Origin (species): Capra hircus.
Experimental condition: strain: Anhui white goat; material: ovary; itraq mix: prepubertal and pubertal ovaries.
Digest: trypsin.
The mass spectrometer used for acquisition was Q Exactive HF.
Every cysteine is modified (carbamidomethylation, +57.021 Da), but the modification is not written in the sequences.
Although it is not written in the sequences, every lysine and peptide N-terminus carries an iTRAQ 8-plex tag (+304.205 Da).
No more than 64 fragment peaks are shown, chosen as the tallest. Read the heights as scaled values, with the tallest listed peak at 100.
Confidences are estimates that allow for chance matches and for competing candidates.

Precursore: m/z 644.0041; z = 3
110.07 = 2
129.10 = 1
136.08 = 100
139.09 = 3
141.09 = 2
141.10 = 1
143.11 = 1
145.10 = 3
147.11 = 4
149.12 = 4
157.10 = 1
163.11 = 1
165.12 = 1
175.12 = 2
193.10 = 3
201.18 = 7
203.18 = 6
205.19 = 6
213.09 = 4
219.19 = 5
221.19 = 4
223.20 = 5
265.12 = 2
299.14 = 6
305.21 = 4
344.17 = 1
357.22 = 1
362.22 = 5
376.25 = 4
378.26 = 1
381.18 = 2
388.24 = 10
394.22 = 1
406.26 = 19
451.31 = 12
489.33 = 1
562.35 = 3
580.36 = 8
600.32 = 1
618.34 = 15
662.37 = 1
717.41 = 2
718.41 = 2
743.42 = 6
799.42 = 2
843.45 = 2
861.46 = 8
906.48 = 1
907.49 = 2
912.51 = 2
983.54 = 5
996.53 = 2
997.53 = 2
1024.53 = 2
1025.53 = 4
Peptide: TPDVSGYYYEK [very strong]
PTMs: only the fixed ones
Calculated monoisotopic mass: 1928.9981 Da
Precursor error: -4.0 ppm
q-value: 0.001
Source protein: Microtubule associated protein 1B (MAP1B, A0A452EI94)
Location: 1898-1908
Measured neutral mass: 1928.990 Da
Order not shown by the fragments: P2-D3, S5-G6
Peak assignments:
110.07 = 2 [unassigned]
129.10 = 1 [unassigned]
136.08 = 100 [imm(Y)]
139.09 = 3 [unassigned]
141.09 = 2 [unassigned]
141.10 = 1 [unassigned]
143.11 = 1 [unassigned]
145.10 = 3 [unassigned]
147.11 = 4 [unassigned]
149.12 = 4 [unassigned]
157.10 = 1 [unassigned]
163.11 = 1 [unassigned]
165.12 = 1 [unassigned]
175.12 = 2 [unassigned]
193.10 = 3 [unassigned]
201.18 = 7 [unassigned]
203.18 = 6 [unassigned]
205.19 = 6 [unassigned]
213.09 = 4 [int PD]
219.19 = 5 [unassigned]
221.19 = 4 [unassigned]
223.20 = 5 [unassigned]
265.12 = 2 [unassigned]
299.14 = 6 [unassigned]
305.21 = 4 [unassigned]
344.17 = 1 [unassigned]
357.22 = 1 [unassigned]
362.22 = 5 [unassigned]
376.25 = 4 [unassigned]
378.26 = 1 [a(1)]
381.18 = 2 [unassigned]
388.24 = 10 [unassigned]
394.22 = 1 [unassigned]
406.26 = 19 [b(1)]
451.31 = 12 [y(1)]
489.33 = 1 [unassigned]
562.35 = 3 [y(2)-H2O]
580.36 = 8 [y(2)]
600.32 = 1 [b(3)-H2O]
618.34 = 15 [b(3)]
662.37 = 1 [unassigned]
717.41 = 2 [b(4)]
718.41 = 2 [unassigned]
743.42 = 6 [y(3)]
799.42 = 2 [unassigned]
843.45 = 2 [b(6)-H2O]
861.46 = 8 [b(6)]
906.48 = 1 [y(4)]
907.49 = 2 [unassigned]
912.51 = 2 [unassigned]
983.54 = 5 [unassigned]
996.53 = 2 [a(7)]
997.53 = 2 [a(7) M+1]
1024.53 = 2 [b(7)]
1025.53 = 4 [unassigned]